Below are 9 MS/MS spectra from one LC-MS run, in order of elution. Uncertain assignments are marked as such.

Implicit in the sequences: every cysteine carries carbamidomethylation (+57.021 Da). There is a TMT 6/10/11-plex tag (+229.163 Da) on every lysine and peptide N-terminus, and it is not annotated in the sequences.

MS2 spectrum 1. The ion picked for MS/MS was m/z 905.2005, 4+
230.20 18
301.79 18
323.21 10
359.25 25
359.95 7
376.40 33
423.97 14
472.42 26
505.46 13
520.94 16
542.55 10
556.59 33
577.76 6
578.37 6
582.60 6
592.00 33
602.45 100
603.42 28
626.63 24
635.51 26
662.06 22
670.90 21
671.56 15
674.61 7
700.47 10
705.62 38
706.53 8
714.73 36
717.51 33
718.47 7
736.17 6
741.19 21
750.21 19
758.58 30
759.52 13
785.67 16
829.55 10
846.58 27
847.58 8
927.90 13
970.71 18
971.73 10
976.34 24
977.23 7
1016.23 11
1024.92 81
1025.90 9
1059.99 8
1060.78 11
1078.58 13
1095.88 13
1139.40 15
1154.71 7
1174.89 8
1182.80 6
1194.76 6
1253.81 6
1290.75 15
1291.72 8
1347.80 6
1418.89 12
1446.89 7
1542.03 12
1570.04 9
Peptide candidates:
- RSEDEPPAASASAAPPPQRDEEEPDGVPEK selected as M+1 (0.90)
Theoretical neutral mass: 3615.7695 Da | Intensity explained: 71% | Bond coverage: 16 of 29
Assignments:
  376.40 y1
  505.46 y2
  758.58 y5
  970.71 y7
  976.34 y15^2
  1024.92 y16^2
  1059.99 y17^2
  1095.88 y18^2
  1139.40 y19^2
  1174.89 y20^2
  1253.81 y22^2
  717.51 b4
  359.25 b4^2
  846.58 b5
  423.97 b5^2
  472.42 b6^2
  520.94 b7^2
  556.59 b8^2
  1182.80 b9
  592.00 b9^2
  635.51 b10^2
  670.90 b11^2
  714.73 b12^2
  750.21 b13^2
  785.67 b14^2
  700.47 b4-17
  829.55 b5-17
  705.62 b12-18^2
  1154.71 a9
  301.79 b3^2 or y3^2
  602.45 y3 or b3
  718.47 b4 iso1
  759.52 y5 iso1
  847.58 b5 iso1
  971.73 y7 iso1

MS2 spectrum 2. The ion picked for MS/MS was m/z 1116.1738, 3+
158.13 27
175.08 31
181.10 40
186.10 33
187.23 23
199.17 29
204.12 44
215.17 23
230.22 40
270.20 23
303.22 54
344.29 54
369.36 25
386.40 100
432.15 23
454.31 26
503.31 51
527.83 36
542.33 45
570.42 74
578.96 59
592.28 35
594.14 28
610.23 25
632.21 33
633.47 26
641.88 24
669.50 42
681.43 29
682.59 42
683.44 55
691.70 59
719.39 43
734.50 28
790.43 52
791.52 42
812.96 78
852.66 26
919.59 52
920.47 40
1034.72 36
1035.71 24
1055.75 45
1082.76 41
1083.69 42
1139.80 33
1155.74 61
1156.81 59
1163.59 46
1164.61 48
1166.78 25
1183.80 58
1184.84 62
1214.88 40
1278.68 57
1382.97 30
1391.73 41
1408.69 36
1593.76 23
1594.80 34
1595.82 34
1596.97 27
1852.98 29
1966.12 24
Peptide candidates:
- RPGASPTGETPTIEEGEEDEDEASEAEGAR selected as M+1 (0.99)
Theoretical neutral mass: 3344.4967 Da | Intensity explained: 31% | Bond coverage: 14 of 29
Assignments:
  175.08 y1
  303.22 y3
  432.15 y4
  503.31 y5
  719.39 y7
  790.43 y8
  919.59 y9
  1163.59 y11
  1593.76 y15
  386.40 b1
  1082.76 b9
  1183.80 b10
  691.70 b12^2
  1034.72 b18^2
  158.13 y1-17
  681.43 b5-17
  1166.78 b10-17
  1278.68 y12 or b22^2

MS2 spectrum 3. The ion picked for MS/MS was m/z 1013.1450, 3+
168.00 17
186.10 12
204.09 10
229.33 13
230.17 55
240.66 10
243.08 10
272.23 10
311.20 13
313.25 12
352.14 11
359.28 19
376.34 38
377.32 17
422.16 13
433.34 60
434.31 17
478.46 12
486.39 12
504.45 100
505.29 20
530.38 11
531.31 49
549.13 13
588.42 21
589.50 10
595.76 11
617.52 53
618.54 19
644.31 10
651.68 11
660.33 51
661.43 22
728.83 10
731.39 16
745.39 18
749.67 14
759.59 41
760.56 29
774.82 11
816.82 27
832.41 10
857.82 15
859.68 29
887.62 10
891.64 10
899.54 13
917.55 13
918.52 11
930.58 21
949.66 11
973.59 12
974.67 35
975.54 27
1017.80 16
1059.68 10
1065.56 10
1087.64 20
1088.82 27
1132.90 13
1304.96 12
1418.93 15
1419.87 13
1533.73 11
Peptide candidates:
- EGDEVGTGITDDN[Deamidated]EDENSANQIAGK (0.35)
- EGDEVGTGITDDNEDEN[Deamidated]SANQIAGK (0.30)
- EGDEVGTGITDDNEDENSANQIAGK selected as M+1 (0.25)
Assignments (top candidate):
  376.34 y1
  433.34 y2
  504.45 y3
  617.52 y4
  859.68 y6
  930.58 y7
  1017.80 y8
  359.28 b1
  531.31 b3
  660.33 b4
  759.59 b5
  917.55 b7
  974.67 b8
  1087.64 b9
  1533.73 b13
  486.39 y3-18
  899.54 b7-18
  434.31 y2 iso1
  505.29 y3 iso1
  618.54 y4 iso1
  661.43 b4 iso1
  975.54 b8 iso1

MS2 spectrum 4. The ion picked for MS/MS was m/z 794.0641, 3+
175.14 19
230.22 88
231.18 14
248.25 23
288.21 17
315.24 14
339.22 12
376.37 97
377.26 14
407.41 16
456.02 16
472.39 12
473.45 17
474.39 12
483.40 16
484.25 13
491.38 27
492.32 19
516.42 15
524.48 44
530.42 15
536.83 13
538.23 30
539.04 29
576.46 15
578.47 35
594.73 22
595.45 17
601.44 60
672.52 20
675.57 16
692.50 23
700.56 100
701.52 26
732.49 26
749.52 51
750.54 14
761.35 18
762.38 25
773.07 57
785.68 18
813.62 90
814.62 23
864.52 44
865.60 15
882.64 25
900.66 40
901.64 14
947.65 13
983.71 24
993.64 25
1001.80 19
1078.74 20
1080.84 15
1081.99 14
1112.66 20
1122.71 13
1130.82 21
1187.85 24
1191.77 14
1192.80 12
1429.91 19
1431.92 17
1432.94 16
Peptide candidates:
- LEEVLSTEGAEEN[Deamidated]GNSDK (0.98)
Theoretical neutral mass: 2379.1695 Da | Intensity explained: 55% | Bond coverage: 16 of 17
Assignments:
  376.37 y1
  491.38 y2
  578.47 y3
  692.50 y4
  749.52 y5
  864.52 y6
  993.64 y7
  1122.71 y8
  472.39 b2
  601.44 b3
  700.56 b4
  813.62 b5
  900.66 b6
  1001.80 b7
  1130.82 b8
  1187.85 b9
  594.73 b9^2
  473.45 y2-18
  882.64 b6-18
  983.71 b7-18
  1112.66 b8-18
  672.52 a4
  377.26 y1 iso1
  701.52 b4 iso1
  750.54 y5 iso1
  814.62 b5 iso1
  865.60 y6 iso1
  901.64 b6 iso1

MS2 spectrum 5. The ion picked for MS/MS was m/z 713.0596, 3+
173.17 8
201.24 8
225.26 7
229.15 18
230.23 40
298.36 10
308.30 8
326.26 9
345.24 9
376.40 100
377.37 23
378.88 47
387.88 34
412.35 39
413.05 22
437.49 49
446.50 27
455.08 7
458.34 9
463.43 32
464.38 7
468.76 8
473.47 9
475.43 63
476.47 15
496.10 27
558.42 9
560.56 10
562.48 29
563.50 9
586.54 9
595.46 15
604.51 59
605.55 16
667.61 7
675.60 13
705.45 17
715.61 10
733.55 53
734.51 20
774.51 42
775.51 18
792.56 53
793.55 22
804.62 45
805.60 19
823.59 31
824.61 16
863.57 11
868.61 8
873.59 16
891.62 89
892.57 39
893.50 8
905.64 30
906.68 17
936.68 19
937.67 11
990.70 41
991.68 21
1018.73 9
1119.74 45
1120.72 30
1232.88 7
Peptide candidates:
- STGETSVVELTAEEVK (0.99)
Theoretical neutral mass: 2136.1567 Da | Intensity explained: 64% | Bond coverage: 10 of 15
Assignments:
  376.40 y1
  604.51 y3
  733.55 y4
  804.62 y5
  905.64 y6
  1018.73 y7
  705.45 b5
  792.56 b6
  891.62 b7
  446.50 b7^2
  990.70 b8
  496.10 b8^2
  1119.74 b9
  560.56 b9^2
  1232.88 b10
  667.61 b11^2
  715.61 y4-18
  774.51 b6-18
  873.59 b7-18
  863.57 a7
  475.43 b3 or y2
  586.54 y3-18 or b4-18
  377.37 y1 iso1
  605.55 y3 iso1
  734.51 y4 iso1
  775.51 b6-18 iso1
  793.55 b6 iso1
  805.60 y5 iso1
  892.57 b7 iso1
  906.68 y6 iso1
  991.68 b8 iso1
  1120.72 b9 iso1

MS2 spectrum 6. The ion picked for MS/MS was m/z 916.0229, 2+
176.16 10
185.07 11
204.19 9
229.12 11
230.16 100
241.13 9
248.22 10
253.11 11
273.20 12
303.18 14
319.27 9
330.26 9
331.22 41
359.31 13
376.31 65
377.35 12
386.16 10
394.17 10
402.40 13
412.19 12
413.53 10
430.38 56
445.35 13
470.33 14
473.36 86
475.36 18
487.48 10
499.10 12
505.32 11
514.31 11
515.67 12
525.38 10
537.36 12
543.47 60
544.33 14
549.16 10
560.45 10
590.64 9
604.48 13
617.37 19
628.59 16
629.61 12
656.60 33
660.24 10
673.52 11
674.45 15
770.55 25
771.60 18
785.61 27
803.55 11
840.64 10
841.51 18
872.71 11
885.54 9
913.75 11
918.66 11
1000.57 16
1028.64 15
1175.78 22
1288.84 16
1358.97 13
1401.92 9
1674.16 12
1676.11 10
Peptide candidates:
- TVIIEQS[Formyl]WGSPK (0.90)
Theoretical neutral mass: 1830.0293 Da | Intensity explained: 52% | Bond coverage: 11 of 11
Assignments:
  376.31 y1
  473.36 y2
  560.45 y3
  617.37 y4
  803.55 y5
  918.66 y6
  1175.78 y8
  1288.84 y9
  1401.92 y10
  331.22 b1
  430.38 b2
  543.47 b3
  656.60 b4
  785.61 b5
  913.75 b6
  1028.64 b7
  1358.97 b10
  359.31 y1-17
  412.19 b2-18
  525.38 b3-18
  303.18 a1
  402.40 a2
  628.59 a4
  377.35 y1 iso1
  544.33 b3 iso1

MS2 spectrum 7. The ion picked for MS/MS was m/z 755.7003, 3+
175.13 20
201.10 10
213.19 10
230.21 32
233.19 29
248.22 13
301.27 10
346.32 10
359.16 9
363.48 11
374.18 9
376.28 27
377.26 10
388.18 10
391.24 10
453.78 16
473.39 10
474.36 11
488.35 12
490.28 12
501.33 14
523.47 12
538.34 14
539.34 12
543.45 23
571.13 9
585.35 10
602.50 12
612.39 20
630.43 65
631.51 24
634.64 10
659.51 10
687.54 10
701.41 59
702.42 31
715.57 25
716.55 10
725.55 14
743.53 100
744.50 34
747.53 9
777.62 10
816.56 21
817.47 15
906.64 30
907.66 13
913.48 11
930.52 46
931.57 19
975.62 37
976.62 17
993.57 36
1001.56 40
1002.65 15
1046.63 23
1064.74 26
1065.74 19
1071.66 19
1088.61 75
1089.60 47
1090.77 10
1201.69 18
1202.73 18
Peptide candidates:
- PSESIYSALSANDYFSER (0.99)
Theoretical neutral mass: 2264.0800 Da | Intensity explained: 69% | Bond coverage: 14 of 17
Assignments:
  175.13 y1
  391.24 y3
  538.34 y4
  701.41 y5
  816.56 y6
  930.52 y7
  1001.56 y8
  501.33 y8^2
  1088.61 y9
  1201.69 y10
  543.45 b3
  630.43 b4
  743.53 b5
  906.64 b6
  993.57 b7
  1064.74 b8
  913.48 y7-17
  612.39 b4-18
  975.62 b7-18
  659.51 b11-18^2
  602.50 a4
  715.57 a5
  725.55 b5-18 or b12^2
  631.51 b4 iso1
  702.42 y5 iso1
  744.50 b5 iso1
  907.66 b6 iso1
  931.57 y7 iso1
  976.62 b7-18 iso1
  1002.65 y8 iso1
  1065.74 b8 iso1
  1089.60 y9 iso1

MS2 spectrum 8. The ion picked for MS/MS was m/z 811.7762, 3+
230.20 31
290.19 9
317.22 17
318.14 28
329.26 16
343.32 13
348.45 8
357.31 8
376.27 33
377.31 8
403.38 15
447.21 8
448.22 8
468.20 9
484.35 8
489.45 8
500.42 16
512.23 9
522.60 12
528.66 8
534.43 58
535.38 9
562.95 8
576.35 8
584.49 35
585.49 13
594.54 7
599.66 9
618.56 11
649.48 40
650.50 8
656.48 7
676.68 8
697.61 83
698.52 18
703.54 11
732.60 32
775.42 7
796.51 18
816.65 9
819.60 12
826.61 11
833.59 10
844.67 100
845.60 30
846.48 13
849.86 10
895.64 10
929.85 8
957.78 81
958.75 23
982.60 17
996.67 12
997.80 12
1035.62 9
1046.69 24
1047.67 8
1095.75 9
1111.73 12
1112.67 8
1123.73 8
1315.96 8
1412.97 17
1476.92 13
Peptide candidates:
- SPGIIFIPGYLSYM[Oxidation]N[Deamidated]GTK (0.98)
Theoretical neutral mass: 2432.3067 Da | Intensity explained: 60% | Bond coverage: 11 of 17
Assignments:
  376.27 y1
  534.43 y3
  649.48 y4
  796.51 y5
  1046.69 y7
  1476.92 y11
  317.22 b1
  584.49 b4
  697.61 b5
  844.67 b6
  957.78 b7
  1111.73 b9
  819.60 b13^2
  826.61 b6-18
  816.65 a6
  929.85 a7
  377.31 y1 iso1
  535.38 y3 iso1
  585.49 b4 iso1
  650.50 y4 iso1
  698.52 b5 iso1
  845.60 b6 iso1
  958.75 b7 iso1
  1047.67 y7 iso1
  1112.67 b9 iso1

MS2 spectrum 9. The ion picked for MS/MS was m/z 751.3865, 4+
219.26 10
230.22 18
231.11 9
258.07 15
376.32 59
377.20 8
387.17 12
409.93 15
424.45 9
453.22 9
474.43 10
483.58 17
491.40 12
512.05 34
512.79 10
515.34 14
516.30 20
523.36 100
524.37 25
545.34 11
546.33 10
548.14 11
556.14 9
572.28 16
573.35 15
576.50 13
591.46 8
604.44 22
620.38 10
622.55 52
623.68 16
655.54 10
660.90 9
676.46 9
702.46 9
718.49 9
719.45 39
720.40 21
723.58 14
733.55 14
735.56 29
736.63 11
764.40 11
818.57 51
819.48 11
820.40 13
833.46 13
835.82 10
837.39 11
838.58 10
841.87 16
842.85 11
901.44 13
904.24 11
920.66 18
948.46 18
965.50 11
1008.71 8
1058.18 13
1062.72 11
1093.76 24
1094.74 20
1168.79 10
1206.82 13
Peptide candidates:
- VADGM[Oxidation]VFGALLPCEECSGQLVFK selected as M+1 (0.99)
Theoretical neutral mass: 3000.5165 Da | Intensity explained: 53% | Bond coverage: 13 of 22
Assignments:
  376.32 y1
  523.36 y2
  622.55 y3
  735.56 y4
  920.66 y6
  841.87 y12^2
  515.34 b3
  572.28 b4
  719.45 b5
  818.57 b6
  965.50 b7
  512.05 b8^2
  1093.76 b9
  1206.82 b10 or y19-18^2
  377.20 y1 iso1
  524.37 y2 iso1
  623.68 y3 iso1
  720.40 b5 iso1
  736.63 y4 iso1
  819.48 b6 iso1
  1094.74 b9 iso1

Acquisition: Sampled organism(s): Homo sapiens. The sample was digested using trypsin. Mass spectrometer Orbitrap Fusion, fragmentation HCD. Fragment tolerance: 0.5 m/z.